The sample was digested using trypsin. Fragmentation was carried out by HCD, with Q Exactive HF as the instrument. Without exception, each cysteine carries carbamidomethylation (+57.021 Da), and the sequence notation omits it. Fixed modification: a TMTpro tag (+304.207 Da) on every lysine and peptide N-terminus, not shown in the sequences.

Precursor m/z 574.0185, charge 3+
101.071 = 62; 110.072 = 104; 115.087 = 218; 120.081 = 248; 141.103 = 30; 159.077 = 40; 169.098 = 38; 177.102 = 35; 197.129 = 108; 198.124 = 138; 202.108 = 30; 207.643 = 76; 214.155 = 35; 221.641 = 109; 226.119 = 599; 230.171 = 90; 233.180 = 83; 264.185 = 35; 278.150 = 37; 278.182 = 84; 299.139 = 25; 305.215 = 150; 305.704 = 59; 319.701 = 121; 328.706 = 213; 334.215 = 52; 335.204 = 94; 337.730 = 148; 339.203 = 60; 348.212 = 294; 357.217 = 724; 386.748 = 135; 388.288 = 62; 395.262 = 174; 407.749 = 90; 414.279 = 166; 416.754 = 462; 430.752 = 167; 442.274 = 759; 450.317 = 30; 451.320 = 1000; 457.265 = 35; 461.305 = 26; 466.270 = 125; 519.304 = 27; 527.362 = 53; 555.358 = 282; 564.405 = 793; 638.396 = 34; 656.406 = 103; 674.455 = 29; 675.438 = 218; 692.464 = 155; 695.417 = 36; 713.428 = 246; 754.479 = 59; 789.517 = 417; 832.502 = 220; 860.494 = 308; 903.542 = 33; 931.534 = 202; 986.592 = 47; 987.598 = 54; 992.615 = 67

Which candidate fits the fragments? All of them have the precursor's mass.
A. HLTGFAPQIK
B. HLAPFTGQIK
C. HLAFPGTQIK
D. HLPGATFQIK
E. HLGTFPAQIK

Pick A, HLTGFAPQIK. Ion types: b and y; matched: 17 for A, 7 for B, 7 for C, 7 for D and 11 for E.

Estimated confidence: 99%
Fragment ions: y1 (451.320); y2 (564.405); b1 (442.274); b4++ (357.217); int(PQ) (226.119); y4 (789.517); b5 (860.494); b4-H2O++ (348.212); b2 (555.358); imm(F) (120.081); b4 (713.428); a5 (832.502); y3-NH3 (675.438); b3++ (328.706); b6 (931.534); y4++ (395.262); b5++ (430.752); a1 (414.279); y3 (692.464); cleaved tag (305.215); int(PQ-CO) (198.124); y4-NH3++ (386.748); b6++ (466.270); b3-H2O++ (319.701); b1++ (221.641); imm(H) (110.072); b3 (656.406); b2++ (278.182); imm(Q) (101.071); int(PQI) (339.203); a2 (527.362); int(TG) (159.077); int(AP) (169.098); b4-H2O (695.417); b6-H2O++ (457.265); b3-H2O (638.396); a6 (903.542); int(AP-CO) (141.103); y3-H2O (674.455)